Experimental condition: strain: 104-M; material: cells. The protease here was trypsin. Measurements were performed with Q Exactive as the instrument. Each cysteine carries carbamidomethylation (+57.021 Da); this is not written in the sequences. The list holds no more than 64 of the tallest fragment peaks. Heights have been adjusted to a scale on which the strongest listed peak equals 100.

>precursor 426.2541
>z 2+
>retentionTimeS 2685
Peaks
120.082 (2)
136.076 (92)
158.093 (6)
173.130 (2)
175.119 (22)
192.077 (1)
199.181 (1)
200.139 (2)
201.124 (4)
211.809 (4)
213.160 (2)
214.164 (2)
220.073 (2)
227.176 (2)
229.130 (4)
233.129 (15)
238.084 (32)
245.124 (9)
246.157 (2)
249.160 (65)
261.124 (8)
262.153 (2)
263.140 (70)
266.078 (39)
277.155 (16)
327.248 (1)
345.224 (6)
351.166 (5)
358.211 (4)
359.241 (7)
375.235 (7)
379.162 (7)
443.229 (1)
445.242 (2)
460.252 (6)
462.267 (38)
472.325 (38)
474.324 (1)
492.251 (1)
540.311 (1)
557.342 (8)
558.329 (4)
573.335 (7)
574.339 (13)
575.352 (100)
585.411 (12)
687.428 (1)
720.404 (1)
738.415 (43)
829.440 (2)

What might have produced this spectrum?
IYLSLSR
Certainty: 99%

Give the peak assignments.
ion	m/z
imm. Y	136.08
y1-NH3+	158.09
int LS-CO	173.13
y1+	175.12
int LS	201.12
y2-NH3+	245.12
a2+	249.16
y2+	262.15
b2+	277.16
y3-NH3+	358.21
y3+	375.24
y4-NH3+	445.24
y4+	462.27
y5-H2O+	557.34
y5-NH3+	558.33
y5+	575.35
y6-H2O+	720.40
y6+	738.42

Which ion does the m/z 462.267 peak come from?
Peak at m/z 462.267, assigned y4+: the last 4 residues (SLSR), charge 1+.